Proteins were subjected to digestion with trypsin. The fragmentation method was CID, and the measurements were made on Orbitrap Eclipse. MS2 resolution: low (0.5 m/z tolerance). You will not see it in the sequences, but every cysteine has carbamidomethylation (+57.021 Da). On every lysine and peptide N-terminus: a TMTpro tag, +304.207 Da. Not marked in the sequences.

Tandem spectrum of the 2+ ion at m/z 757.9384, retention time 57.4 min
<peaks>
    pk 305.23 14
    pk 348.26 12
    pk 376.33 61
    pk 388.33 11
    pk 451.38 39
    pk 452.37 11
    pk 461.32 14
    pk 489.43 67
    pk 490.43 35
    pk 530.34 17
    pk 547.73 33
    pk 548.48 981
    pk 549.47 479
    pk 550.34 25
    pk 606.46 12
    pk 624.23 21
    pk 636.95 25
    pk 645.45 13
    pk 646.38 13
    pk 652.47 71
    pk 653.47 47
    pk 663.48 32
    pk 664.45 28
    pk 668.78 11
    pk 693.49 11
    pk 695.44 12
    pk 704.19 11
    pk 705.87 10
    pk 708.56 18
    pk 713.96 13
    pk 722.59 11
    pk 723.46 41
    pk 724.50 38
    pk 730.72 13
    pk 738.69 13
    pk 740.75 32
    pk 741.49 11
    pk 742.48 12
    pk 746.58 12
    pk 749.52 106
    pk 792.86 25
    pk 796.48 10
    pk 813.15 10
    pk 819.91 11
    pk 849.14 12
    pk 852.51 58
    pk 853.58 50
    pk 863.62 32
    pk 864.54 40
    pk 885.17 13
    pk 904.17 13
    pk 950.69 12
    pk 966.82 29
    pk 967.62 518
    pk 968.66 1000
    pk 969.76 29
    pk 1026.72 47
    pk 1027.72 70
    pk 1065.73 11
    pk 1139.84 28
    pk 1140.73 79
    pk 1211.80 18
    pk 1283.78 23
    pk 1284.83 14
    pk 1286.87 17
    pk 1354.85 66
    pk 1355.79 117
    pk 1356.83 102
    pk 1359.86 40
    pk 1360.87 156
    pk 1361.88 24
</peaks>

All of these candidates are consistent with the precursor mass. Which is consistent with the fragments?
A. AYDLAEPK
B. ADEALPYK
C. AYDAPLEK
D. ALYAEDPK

The answer is D, ALYAEDPK.

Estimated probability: 99%
Ion assignments: 376.33 is b1; 451.38 is y1; 452.37 is y1 iso1; 489.43 is b2; 548.48 is y2; 549.47 is y2 iso1; 652.47 is b3; 663.48 is y3; 723.46 is b4; 852.51 is b5; 863.62 is y5; 967.62 is b6; 1026.72 is y6; 1139.84 is y7